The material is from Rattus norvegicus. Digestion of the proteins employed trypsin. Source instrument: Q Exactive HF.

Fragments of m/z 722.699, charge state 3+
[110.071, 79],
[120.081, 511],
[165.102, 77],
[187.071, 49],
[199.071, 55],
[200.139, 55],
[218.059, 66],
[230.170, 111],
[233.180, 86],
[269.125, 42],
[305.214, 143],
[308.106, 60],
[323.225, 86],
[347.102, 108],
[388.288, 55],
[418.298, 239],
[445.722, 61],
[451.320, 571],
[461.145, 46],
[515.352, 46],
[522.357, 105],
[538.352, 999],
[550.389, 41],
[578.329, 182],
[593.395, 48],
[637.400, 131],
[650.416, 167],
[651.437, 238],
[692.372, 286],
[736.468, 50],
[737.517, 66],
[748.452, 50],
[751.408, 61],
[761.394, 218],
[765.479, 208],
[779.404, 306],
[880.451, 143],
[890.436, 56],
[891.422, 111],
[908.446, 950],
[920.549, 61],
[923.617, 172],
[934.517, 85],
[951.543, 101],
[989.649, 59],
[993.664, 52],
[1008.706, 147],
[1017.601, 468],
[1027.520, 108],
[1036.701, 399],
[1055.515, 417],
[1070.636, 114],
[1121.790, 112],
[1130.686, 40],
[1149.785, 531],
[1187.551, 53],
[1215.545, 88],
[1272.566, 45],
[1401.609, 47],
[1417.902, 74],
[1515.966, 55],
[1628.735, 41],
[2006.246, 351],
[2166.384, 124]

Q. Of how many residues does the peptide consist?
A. It contains 13 residues.

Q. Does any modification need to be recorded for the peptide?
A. Yes, the peptide has a TMTpro tag on the N-terminus, carbamidomethylation on C2, carbamidomethylation on C7 and a TMTpro tag on K13.

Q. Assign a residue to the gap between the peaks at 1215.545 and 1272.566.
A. The match is glycine (G): gap 57.021, residue mass 57.021.

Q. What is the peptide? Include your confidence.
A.
1) (tmtpro)-LC(cam)NSEFC(cam)GENLSK(tmtpro), 0.99

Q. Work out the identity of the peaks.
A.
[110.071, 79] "none",
[120.081, 511] "Imm-F",
[165.102, 77] "none",
[187.071, 49] "int(GE)",
[199.071, 55] "none",
[200.139, 55] "none",
[218.059, 66] "int(C(cam)G)",
[230.170, 111] "none",
[233.180, 86] "none",
[269.125, 42] "none",
[305.214, 143] "whole tag",
[308.106, 60] "int(FC(cam))",
[323.225, 86] "none",
[347.102, 108] "int(C(cam)GE)",
[388.288, 55] "none",
[418.298, 239] "b1",
[445.722, 61] "none",
[451.320, 571] "y1",
[461.145, 46] "int(C(cam)GEN)",
[515.352, 46] "none",
[522.357, 105] "none",
[538.352, 999] "y2",
[550.389, 41] "none",
[578.329, 182] "b2",
[593.395, 48] "none",
[637.400, 131] "none",
[650.416, 167] "none",
[651.437, 238] "y3",
[692.372, 286] "b3",
[736.468, 50] "none",
[737.517, 66] "none",
[748.452, 50] "y4-17",
[751.408, 61] "a4",
[761.394, 218] "b4-18",
[765.479, 208] "y4",
[779.404, 306] "b4",
[880.451, 143] "a5",
[890.436, 56] "b5-18",
[891.422, 111] "b5-17",
[908.446, 950] "b5",
[920.549, 61] "none",
[923.617, 172] "none",
[934.517, 85] "y6-17",
[951.543, 101] "y6",
[989.649, 59] "none",
[993.664, 52] "none",
[1008.706, 147] "none",
[1017.601, 468] "none",
[1027.520, 108] "a6",
[1036.701, 399] "none",
[1055.515, 417] "b6",
[1070.636, 114] "none",
[1121.790, 112] "none",
[1130.686, 40] "none",
[1149.785, 531] "none",
[1187.551, 53] "a7",
[1215.545, 88] "b7",
[1272.566, 45] "b8",
[1401.609, 47] "b9",
[1417.902, 74] "none",
[1515.966, 55] "none",
[1628.735, 41] "b11",
[2006.246, 351] "none",
[2166.384, 124] "none"

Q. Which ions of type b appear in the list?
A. b1, b2, b3, b4, b5, b6, b7, b8, b9 and b11.